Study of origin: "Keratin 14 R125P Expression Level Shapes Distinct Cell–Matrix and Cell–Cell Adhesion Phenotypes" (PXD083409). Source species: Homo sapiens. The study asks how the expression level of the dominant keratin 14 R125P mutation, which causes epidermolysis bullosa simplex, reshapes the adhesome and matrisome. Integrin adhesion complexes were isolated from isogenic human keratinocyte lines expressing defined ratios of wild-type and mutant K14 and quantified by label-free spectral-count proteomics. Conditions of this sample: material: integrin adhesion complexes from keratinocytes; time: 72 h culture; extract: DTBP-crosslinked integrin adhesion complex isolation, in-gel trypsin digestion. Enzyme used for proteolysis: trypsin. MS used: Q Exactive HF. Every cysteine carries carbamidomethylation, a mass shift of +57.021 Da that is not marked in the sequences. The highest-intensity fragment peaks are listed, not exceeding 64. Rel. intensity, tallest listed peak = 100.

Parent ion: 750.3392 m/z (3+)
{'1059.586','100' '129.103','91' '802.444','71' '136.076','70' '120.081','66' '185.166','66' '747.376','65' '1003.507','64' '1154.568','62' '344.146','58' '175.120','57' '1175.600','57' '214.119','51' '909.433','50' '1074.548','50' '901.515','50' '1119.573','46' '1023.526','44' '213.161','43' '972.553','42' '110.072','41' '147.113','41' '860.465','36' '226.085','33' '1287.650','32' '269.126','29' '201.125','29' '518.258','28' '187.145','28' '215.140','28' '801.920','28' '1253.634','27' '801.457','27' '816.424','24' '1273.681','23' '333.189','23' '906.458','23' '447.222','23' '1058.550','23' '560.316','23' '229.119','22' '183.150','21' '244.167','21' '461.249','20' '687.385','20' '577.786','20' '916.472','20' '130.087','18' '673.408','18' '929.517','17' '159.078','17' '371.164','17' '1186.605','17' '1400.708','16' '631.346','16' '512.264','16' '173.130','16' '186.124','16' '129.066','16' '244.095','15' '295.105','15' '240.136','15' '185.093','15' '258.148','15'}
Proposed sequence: ENGGTENM[Oxidation]FVMYLGNKDASR (90%)
Elemental formula: C93H145N27O34S2 | Theoretical neutral mass: 2247.9889 Da | Cleavages seen: 9 of 19 | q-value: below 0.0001 | Protein match: Laminin subunit alpha-3 (LAMA3, Q16787) | Precursor neutral mass: 2247.996 Da
Identified fragments:
m/z 175.12: y(1)+ +R
m/z 333.19: y(3)+ +AS
m/z 747.38: y(7)+
m/z 860.47: y(8)+ +L
m/z 1023.53: y(9)+ +Y
m/z 512.26: y(9)++
m/z 1154.57: y(10)+ +M
m/z 577.79: y(10)++
m/z 1253.63: y(11)+ +V
m/z 1400.71: y(12)+ +F
m/z 244.10: b(2)+ +EN
m/z 226.09: b(2)-H2O+
m/z 120.08: immonium F
m/z 136.08: immonium Y